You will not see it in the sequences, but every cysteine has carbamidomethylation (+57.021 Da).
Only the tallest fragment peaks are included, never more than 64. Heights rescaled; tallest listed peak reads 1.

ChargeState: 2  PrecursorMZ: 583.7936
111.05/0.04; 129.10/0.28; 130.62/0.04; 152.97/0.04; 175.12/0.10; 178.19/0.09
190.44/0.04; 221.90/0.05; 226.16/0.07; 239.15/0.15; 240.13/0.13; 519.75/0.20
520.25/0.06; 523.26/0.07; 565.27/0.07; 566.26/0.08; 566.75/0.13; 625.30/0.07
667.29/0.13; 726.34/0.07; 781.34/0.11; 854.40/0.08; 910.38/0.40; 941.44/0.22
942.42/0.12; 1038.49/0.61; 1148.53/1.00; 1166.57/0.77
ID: KPSQTASYER
P(correct): 99%
Runners-up: none
Modifications: none; Theoretical neutral mass: 1165.5728 Da; Share of listed intensity explained: 27%; Residues whose order the peaks leave open: A6-E9
Peak assignments: 175.12 y1, 226.16 b2, 519.75 y9^2+, 625.30 y5, 726.34 y6, 854.40 y7, 941.44 y8, 1038.49 y9

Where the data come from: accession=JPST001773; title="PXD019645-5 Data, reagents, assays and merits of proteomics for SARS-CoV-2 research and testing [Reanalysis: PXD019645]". Cleavage enzyme: trypsin. Instrument: Orbitrap Fusion Lumos.